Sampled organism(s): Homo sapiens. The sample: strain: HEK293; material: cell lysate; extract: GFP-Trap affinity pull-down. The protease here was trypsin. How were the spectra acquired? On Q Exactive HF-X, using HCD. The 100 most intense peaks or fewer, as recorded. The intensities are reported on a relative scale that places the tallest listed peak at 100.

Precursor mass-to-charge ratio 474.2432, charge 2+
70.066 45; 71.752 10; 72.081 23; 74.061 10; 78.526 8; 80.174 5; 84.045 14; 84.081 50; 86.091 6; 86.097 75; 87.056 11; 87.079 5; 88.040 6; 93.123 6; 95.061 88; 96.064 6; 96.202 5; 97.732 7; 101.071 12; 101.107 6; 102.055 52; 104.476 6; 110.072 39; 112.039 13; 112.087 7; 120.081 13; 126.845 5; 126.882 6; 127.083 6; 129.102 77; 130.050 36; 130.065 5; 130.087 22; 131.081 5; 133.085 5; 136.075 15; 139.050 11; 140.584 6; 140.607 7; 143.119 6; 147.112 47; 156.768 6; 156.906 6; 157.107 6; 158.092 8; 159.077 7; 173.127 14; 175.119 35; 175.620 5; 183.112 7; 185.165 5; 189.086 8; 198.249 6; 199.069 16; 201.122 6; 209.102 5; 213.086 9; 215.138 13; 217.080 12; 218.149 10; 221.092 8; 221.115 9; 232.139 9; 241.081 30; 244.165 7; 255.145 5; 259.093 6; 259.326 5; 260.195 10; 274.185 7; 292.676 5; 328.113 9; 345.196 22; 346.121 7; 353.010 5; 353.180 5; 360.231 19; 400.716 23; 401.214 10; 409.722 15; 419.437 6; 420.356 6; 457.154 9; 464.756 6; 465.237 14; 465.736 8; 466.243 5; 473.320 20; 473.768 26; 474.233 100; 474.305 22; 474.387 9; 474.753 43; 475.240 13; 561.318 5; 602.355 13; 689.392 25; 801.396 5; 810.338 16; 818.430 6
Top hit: [+42.0106]-SESELGRK
Confidence: very high, 98%
Mods: acetylation on the N-terminus | Molecular formula: C38H66N12O16 | Error: -0.1 ppm | Bonds covered: 5 of 7 | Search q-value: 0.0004 | Source protein: MICOS complex subunit MIC10 (MICOS10, Q5TGZ0) | Residues: 2-9 | Taxon: Homo sapiens | Order not shown by the fragments: E4-L5, G6-R7
Ion assignments: imm(E-H2O) at 84.045; imm(K-NH3) at 84.081; imm(L/I) at 86.097; imm(K) at 101.107; a1 at 102.055; imm(R-NH3) at 112.087; y1-H2O at 129.102; b1 at 130.050; y1-NH3 at 130.087; y1 at 147.112; b2-H2O at 241.081; b2 at 259.093; y5-H2O++ at 292.676; b3-H2O at 328.113; y6++ at 345.196; b3 at 346.121; y3 at 360.231; y7-H2O++ at 400.716; y7-H2O++ 13C at 401.214; y7++ at 409.722; b4-H2O at 457.154; parent-H2O++ at 465.237; parent-H2O++ 13C at 465.736; y5 at 602.355; y6 at 689.392; y7-NH3 at 801.396; y7 at 818.430